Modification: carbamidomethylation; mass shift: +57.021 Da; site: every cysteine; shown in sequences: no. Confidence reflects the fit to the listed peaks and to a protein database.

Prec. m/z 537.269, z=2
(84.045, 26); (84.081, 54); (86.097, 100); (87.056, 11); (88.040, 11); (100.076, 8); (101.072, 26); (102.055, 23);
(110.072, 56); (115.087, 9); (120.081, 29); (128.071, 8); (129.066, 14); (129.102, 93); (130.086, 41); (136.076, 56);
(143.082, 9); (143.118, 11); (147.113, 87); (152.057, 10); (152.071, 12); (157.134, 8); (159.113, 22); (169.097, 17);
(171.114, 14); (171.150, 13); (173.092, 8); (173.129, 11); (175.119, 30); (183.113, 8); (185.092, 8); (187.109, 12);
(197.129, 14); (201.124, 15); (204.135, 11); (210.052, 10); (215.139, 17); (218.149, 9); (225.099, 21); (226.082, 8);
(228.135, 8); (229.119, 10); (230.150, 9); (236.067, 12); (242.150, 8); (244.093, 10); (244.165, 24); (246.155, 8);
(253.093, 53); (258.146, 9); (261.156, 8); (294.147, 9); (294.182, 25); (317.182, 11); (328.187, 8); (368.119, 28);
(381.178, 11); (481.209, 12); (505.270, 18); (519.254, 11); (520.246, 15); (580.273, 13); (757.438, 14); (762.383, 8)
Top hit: DHDIVLSM(ox)K
Reliability: 99%
Elemental formula: C45H76N12O16S
Cleavages seen: 7 of 8
Assigned peaks: 147.113 y1, 294.147 y2, 381.178 y3, 253.093 b2, 368.119 b3, 481.209 b4, 580.273 b5, 129.102 y1-H2O, 130.086 y1-NH3, 230.150 y2-CH4SO, 317.182 y3-CH4SO, 762.383 b7-H2O, 88.040 a1, 225.099 a2, 505.270 p-CH4SO++, 328.187 internal DIV, 84.081 imm(K-NH3), 86.097 imm(L/I), 110.072 imm(H)

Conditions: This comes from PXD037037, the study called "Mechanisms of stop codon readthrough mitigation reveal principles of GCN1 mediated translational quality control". The study covers Caenorhabditis elegans and Homo sapiens. Peptides were generated by digestion with trypsin. For these measurements the instrument was Q Exactive HF and fragmentation was done by HCD.